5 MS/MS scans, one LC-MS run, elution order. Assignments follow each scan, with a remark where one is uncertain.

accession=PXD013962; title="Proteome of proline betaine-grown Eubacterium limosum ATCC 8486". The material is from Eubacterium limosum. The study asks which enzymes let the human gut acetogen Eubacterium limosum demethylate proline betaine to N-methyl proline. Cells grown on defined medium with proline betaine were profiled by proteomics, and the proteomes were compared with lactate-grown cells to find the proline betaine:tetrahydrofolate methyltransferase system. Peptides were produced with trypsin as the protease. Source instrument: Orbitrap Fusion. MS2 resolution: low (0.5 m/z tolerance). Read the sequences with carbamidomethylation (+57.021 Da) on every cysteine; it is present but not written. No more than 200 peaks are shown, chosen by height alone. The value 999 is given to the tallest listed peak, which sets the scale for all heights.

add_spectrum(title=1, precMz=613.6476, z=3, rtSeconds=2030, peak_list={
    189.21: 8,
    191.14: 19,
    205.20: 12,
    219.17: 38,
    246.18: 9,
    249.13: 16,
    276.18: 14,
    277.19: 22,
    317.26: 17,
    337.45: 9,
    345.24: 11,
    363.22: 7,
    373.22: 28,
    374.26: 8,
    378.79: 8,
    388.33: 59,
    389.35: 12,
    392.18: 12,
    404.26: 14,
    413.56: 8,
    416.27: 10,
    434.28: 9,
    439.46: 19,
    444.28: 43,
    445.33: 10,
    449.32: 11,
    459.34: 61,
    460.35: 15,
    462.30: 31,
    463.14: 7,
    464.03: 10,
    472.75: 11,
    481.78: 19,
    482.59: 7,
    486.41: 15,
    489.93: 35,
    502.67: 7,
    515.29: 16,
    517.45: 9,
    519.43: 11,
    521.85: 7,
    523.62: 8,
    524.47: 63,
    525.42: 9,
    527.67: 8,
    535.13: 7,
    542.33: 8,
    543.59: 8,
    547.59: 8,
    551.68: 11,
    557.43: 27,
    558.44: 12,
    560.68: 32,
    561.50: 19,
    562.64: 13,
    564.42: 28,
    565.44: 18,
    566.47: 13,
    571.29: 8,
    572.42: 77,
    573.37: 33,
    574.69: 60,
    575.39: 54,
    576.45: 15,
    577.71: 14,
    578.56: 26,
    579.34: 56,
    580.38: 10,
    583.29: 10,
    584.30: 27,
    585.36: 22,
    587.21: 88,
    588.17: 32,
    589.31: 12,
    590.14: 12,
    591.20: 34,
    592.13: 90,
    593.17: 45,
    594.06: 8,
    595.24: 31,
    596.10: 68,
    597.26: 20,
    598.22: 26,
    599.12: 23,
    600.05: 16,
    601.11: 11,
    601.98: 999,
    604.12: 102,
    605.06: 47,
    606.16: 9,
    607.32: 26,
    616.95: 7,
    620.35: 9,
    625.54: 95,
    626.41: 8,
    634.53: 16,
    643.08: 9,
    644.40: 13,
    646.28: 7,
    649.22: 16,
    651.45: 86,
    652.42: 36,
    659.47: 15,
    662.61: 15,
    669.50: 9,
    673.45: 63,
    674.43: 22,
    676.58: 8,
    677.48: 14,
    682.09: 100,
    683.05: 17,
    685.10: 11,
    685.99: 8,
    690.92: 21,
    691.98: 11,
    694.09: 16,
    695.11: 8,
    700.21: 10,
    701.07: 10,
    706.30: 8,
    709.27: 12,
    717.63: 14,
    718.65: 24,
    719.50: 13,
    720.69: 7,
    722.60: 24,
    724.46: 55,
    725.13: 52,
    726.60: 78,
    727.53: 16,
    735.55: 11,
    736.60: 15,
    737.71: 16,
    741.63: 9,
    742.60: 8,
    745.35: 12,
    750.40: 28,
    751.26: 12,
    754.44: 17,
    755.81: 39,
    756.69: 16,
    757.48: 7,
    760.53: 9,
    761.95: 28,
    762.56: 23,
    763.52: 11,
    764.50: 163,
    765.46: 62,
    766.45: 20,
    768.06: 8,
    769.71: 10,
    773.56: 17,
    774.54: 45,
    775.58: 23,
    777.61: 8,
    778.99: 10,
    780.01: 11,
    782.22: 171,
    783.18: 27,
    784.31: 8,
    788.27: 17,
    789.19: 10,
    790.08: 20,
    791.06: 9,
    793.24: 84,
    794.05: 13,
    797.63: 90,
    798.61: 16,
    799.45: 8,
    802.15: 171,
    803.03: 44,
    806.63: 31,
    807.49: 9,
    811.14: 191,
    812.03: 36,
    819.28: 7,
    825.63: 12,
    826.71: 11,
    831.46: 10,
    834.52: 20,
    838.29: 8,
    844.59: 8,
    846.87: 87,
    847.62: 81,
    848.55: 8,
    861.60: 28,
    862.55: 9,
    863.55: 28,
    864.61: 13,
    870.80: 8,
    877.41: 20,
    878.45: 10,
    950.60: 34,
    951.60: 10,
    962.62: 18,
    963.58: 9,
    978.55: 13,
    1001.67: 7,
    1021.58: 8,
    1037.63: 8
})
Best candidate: AFGGADTWATSTTIAAAVK
Estimated probability: 0.99
Intensity explained: 23%
Peak labels:
388.33,y4
459.34,y5
572.42,y6
673.45,y7
774.54,y8
861.60,y9
782.22,y16²⁺
811.14,y17²⁺
219.17,b2
797.63,b17²⁺
846.87,b18²⁺
802.15,y17-H2O²⁺
625.54,b13-H2O²⁺
682.09,b14-H2O²⁺
389.35,y4 isotope
460.35,y5 isotope
573.37,y6 isotope
674.43,y7 isotope
775.58,y8 isotope
862.55,y9 isotope

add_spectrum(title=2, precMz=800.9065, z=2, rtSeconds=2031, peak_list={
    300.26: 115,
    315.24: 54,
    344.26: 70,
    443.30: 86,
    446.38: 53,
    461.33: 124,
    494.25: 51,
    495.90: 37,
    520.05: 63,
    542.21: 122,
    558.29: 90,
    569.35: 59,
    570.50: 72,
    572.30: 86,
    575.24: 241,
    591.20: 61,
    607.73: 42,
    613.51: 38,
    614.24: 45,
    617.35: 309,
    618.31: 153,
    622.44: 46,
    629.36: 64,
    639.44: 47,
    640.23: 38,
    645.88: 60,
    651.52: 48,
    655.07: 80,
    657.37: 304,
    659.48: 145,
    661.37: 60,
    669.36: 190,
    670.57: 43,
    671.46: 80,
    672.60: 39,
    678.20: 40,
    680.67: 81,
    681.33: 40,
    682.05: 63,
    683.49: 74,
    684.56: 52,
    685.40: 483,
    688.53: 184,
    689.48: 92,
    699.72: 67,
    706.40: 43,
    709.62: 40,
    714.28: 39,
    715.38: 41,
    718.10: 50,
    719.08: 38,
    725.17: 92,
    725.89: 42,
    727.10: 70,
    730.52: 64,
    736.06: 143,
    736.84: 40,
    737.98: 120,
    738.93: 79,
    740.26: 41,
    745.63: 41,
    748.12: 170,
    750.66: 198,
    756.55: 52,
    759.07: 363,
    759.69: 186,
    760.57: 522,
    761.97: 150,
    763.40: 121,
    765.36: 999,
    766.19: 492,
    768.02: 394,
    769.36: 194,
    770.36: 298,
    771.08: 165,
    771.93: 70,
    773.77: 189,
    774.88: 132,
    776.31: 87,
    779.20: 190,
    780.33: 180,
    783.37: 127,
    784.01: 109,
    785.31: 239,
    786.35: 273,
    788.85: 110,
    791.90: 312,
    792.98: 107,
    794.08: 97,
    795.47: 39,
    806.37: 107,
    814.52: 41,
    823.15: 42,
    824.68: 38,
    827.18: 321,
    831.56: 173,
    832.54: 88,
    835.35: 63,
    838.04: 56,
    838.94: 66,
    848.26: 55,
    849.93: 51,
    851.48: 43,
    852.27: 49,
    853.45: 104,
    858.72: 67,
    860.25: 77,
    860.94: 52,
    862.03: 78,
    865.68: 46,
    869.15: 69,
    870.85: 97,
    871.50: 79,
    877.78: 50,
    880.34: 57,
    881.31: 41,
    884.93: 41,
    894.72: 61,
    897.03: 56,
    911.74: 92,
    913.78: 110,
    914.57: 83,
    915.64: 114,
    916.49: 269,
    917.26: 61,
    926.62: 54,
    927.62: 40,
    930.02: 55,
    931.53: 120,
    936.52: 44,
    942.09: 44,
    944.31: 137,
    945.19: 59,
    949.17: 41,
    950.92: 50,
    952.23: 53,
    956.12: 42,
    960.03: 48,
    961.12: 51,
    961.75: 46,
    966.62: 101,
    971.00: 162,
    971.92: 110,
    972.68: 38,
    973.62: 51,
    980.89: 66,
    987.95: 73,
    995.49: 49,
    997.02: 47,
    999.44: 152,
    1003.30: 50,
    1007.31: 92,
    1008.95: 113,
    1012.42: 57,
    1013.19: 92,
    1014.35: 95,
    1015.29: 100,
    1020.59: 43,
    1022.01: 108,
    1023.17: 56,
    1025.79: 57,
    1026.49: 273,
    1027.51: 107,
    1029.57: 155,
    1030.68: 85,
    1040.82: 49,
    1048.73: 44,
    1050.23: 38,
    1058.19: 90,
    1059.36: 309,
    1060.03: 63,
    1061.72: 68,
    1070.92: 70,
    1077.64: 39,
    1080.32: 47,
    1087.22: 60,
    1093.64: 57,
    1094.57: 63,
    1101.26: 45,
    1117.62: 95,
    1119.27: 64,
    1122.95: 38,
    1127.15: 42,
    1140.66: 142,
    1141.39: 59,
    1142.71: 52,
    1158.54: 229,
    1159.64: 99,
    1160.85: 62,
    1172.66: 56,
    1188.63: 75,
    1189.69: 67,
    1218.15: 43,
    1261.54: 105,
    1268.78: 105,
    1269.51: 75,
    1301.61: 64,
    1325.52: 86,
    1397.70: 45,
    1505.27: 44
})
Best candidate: DDIVELIDINGQEK
Estimated probability: 0.99
Intensity explained: 16%
Peak labels:
461.33,y4
575.24,y5
916.49,y8
1029.57,y9
1158.54,y10
443.30,b4
572.30,b5
685.40,b6
1026.49,b9
1140.66,b10
558.29,y5-NH3
786.35,y7-NH3
657.37,a6
791.90,parent-H2O²⁺
1027.51,b9 isotope
1030.68,y9 isotope
1159.64,y10 isotope

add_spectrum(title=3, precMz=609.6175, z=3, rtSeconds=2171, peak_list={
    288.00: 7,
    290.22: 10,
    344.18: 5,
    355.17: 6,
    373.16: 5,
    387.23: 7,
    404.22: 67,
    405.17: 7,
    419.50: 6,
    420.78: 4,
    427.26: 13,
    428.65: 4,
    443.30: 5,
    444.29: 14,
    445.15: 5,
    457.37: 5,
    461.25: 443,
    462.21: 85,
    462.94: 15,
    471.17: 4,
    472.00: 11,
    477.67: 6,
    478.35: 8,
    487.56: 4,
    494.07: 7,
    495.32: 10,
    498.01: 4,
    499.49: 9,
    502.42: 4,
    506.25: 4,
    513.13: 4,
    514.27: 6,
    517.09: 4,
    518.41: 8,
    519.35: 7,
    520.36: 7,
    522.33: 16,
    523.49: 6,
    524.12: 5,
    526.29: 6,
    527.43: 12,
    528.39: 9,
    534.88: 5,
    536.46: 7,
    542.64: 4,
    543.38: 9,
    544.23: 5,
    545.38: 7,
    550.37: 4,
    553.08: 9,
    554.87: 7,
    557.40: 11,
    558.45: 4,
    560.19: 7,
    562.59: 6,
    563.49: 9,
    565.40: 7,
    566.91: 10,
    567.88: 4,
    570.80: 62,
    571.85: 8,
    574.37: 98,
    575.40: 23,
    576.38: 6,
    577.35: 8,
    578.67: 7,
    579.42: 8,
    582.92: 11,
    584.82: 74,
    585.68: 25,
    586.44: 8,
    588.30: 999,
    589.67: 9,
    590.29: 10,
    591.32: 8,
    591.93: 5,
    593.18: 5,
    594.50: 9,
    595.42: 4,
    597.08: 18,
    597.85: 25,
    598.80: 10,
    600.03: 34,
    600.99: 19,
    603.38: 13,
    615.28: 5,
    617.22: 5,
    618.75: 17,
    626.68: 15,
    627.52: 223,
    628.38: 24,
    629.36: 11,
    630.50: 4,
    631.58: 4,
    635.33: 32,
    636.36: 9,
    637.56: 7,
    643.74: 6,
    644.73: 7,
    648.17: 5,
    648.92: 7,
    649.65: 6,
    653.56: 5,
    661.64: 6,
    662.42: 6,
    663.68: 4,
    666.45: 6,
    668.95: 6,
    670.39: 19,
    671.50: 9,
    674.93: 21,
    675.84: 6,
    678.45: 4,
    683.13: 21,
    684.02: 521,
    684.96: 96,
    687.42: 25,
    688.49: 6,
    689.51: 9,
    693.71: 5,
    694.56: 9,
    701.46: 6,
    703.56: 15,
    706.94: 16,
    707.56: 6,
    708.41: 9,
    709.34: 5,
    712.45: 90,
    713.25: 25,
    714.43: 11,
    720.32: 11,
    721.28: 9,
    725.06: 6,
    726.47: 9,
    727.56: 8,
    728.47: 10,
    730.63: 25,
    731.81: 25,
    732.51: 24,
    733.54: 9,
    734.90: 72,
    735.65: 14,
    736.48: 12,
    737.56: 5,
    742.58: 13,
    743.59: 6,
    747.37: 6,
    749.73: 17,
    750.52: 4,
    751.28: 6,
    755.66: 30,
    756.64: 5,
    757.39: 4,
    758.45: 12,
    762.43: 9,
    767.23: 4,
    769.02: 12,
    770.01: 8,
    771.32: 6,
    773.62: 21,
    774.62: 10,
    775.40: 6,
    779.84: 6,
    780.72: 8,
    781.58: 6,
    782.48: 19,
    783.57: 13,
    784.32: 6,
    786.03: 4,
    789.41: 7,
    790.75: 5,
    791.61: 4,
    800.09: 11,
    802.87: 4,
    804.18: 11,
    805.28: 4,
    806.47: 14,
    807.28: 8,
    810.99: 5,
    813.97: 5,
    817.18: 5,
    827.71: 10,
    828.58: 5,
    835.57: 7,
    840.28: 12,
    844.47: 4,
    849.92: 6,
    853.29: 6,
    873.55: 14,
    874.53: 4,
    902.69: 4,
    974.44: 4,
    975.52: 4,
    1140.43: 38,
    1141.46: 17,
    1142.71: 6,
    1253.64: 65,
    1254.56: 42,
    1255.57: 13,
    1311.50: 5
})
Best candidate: DMM(ox)GAIFATDALLGNDR
Estimated probability: 0.55
Runners-up: DM(ox)MGAIFATDALLGNDR (0.45)
The fragments leave the site open.
Species: Eubacterium limosum
Peak labels for the leading candidate:
404.22,y3
461.25,y4
574.37,y5
687.42,y6
635.33,b6
1140.43,b11
570.80,b11²⁺
1253.64,b12
627.52,b12²⁺
684.02,b13²⁺
712.45,b14²⁺
674.93,b13-H2O²⁺
405.17,y3 isotope
462.21,y4 isotope
575.40,y5 isotope
636.36,b6 isotope
688.49,y6 isotope
1141.46,b11 isotope
1254.56,b12 isotope

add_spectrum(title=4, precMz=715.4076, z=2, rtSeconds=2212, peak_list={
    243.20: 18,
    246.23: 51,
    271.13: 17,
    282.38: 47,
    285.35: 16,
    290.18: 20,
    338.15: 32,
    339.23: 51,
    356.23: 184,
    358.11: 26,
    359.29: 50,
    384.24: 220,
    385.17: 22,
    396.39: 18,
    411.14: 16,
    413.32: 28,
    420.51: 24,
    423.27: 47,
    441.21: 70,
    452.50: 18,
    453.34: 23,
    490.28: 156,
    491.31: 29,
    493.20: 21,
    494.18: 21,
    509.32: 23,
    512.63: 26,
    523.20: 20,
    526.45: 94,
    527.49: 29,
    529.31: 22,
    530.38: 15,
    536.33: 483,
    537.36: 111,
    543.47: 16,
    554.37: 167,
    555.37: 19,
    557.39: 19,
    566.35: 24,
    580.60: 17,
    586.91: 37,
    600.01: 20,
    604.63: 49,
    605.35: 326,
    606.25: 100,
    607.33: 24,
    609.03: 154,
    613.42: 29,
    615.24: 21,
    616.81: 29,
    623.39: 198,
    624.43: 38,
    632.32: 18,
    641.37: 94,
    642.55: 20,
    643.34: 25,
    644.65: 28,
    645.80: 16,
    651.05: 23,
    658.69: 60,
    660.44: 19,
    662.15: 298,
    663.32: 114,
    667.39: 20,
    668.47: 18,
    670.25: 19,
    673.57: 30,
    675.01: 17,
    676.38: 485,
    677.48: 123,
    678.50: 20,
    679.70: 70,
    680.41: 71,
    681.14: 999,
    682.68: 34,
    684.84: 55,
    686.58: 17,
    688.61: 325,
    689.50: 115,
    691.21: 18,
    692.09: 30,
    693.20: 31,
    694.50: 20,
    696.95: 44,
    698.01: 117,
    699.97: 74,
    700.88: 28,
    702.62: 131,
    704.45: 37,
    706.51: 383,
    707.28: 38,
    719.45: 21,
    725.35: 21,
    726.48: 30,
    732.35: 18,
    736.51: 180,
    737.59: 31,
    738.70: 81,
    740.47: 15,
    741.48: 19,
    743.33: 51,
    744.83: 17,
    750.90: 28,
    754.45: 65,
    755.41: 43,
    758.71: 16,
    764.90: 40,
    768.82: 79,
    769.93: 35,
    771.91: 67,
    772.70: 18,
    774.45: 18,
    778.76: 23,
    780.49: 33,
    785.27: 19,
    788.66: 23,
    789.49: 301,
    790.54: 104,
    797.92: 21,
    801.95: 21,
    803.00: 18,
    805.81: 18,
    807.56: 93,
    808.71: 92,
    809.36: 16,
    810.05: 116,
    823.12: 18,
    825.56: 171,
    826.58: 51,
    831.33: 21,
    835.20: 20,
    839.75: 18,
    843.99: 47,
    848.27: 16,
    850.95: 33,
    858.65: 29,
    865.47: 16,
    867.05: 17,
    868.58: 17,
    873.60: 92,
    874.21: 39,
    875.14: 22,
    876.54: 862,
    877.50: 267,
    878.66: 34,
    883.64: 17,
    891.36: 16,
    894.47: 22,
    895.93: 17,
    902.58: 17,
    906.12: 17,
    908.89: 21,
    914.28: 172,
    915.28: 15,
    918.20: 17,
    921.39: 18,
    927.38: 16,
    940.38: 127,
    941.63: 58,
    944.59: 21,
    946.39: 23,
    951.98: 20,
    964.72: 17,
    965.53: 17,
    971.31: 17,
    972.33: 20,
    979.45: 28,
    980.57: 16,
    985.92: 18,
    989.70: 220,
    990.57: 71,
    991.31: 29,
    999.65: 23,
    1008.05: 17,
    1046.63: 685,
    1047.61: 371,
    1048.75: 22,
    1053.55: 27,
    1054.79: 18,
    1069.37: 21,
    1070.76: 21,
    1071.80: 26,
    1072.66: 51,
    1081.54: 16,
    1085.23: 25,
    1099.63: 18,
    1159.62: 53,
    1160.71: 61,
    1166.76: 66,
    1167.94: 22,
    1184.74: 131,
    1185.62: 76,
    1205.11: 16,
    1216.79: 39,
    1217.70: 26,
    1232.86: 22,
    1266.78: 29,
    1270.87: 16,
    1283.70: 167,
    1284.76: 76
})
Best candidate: GGVGLGLSIADMIVK
Estimated probability: 0.99
Intensity explained: 54%
Peak labels:
246.23,y2
359.29,y3
490.28,y4
605.35,y5
676.38,y6
789.49,y7
876.54,y8
989.70,y9
1046.63,y10
1159.62,y11
1216.79,y12
609.03,y12²⁺
384.24,b5
441.21,b6
554.37,b7
641.37,b8
754.45,b9
825.56,b10
1184.74,b13
1283.70,b14
423.27,b6-H2O
536.33,b7-H2O
623.39,b8-H2O
736.51,b9-H2O
807.56,b10-H2O
1053.55,b12-H2O
356.23,a5
413.32,a6
706.51,parent-H2O²⁺
385.17,b5 isotope
491.31,y4 isotope
537.36,b7-H2O isotope
555.37,b7 isotope
606.25,y5 isotope
624.43,b8-H2O isotope
642.55,b8 isotope
677.48,y6 isotope
737.59,b9-H2O isotope
790.54,y7 isotope
826.58,b10 isotope
877.50,y8 isotope
990.57,y9 isotope
1047.61,y10 isotope
1185.62,b13 isotope
1217.70,y12 isotope
1284.76,b14 isotope

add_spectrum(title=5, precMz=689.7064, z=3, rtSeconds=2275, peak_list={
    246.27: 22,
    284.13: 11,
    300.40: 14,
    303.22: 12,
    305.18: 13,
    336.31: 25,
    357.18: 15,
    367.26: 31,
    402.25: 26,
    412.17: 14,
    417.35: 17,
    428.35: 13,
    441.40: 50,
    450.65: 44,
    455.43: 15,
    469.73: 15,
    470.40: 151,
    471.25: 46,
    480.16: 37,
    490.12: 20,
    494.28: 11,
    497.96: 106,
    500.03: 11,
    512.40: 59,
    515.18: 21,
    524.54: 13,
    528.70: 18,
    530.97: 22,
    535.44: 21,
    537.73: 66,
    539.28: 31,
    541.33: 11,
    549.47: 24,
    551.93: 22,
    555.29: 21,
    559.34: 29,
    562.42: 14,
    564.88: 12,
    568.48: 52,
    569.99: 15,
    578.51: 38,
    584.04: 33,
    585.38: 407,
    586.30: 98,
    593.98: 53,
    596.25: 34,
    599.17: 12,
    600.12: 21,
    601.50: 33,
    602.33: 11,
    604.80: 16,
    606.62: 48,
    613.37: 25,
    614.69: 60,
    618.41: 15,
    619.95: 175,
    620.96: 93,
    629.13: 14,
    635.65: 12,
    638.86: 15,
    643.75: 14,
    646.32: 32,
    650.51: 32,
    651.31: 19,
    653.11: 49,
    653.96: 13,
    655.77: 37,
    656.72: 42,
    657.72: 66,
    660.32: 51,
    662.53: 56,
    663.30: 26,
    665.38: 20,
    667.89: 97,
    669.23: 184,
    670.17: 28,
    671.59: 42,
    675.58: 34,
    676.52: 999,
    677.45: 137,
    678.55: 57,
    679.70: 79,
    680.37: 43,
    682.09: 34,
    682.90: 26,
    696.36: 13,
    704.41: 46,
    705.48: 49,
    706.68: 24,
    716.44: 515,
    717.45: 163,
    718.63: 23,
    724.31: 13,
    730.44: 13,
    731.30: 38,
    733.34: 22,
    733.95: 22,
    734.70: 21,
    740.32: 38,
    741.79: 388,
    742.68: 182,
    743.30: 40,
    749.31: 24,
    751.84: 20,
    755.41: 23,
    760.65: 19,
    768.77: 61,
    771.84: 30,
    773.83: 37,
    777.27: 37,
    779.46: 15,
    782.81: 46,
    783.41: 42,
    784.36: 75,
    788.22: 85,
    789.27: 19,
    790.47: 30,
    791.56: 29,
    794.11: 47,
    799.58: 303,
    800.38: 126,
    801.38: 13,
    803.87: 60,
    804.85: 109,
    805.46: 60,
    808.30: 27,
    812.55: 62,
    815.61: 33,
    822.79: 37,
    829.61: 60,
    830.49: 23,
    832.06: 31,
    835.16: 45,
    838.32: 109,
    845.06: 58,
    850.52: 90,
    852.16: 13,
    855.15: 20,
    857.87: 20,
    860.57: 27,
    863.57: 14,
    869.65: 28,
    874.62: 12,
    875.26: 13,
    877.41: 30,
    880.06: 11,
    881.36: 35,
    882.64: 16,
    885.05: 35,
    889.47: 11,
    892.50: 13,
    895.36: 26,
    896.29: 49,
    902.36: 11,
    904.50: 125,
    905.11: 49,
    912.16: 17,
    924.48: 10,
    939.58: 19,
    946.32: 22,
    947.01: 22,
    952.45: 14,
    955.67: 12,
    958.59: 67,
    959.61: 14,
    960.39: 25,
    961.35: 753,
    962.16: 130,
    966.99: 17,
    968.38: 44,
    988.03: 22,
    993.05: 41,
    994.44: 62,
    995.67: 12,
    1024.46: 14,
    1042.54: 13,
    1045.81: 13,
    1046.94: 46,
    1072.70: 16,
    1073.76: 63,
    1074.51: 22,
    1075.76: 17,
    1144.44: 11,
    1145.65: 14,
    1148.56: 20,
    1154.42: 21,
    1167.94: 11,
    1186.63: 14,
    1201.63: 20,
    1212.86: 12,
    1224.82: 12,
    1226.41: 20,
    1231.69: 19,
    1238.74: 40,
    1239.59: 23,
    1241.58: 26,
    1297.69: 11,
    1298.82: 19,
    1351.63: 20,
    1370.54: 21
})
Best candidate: GKIEPADAVIDEIMDPILK
Estimated probability: 0.99
Intensity explained: 42%
Peak labels:
470.40,y4
585.38,y5
716.44,y6
829.61,y7
958.59,y8
497.96,b10²⁺
1238.74,b12
619.95,b12²⁺
676.52,b13²⁺
741.79,b14²⁺
799.58,b15²⁺
904.50,b17²⁺
961.35,b18²⁺
471.25,y4 isotope
586.30,y5 isotope
717.45,y6 isotope
830.49,y7 isotope
959.61,y8 isotope
1239.59,b12 isotope